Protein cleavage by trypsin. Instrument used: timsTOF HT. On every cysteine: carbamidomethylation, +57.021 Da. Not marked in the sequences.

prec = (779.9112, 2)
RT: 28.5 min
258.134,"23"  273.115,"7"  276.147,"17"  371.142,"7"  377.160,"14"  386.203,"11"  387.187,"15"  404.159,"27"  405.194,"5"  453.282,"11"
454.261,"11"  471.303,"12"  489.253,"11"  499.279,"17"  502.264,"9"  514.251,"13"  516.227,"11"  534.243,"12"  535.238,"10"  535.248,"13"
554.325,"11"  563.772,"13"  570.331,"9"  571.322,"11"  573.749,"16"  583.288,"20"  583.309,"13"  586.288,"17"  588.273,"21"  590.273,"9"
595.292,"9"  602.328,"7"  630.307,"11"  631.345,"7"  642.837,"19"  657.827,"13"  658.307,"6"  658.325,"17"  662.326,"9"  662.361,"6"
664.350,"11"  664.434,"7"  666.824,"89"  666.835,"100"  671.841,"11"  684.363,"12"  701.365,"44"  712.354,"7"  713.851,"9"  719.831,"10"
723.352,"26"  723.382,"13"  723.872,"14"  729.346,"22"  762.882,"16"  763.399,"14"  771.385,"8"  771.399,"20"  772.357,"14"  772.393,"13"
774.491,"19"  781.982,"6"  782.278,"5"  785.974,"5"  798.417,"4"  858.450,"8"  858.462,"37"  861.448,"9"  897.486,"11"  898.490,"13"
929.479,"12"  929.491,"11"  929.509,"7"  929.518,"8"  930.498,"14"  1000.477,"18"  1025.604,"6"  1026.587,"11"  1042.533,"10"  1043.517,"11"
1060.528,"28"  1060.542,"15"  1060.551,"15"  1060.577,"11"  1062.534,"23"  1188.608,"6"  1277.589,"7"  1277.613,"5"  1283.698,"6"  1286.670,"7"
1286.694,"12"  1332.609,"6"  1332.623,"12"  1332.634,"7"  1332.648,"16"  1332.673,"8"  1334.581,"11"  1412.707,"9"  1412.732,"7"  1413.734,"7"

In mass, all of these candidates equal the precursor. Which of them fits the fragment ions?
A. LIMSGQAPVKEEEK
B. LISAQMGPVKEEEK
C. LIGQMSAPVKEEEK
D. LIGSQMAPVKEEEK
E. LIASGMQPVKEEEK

The answer is LIGSQMAPVKEEEK, option D.

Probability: 99%
Labelled peaks: 666.82: y12++, 701.37: b7, 858.46: y7, 1060.53: y9, 404.16: int. GSQM, 771.40: precursor-NH3++, 499.28: b5, 658.33: y12-H2O++ M+1, 586.29: y10-NH3++, 1332.65: y12, 387.19: y3-H2O, 657.83: y12-H2O++, 723.38: y13++, 898.49: b9 M+1, 583.31: int. PVKEE, 534.24: y4, 897.49: b9, 386.20: int. IGSQ, 929.49: y8, 1043.52: y9-NH3, 516.23: y4-H2O, 1042.53: y9-H2O, 1412.71: b13, 662.33: y5, 712.35: int. PVKEEE, 658.31: y12-NH3++, 1188.61: y10, 405.19: y3, 798.42: b8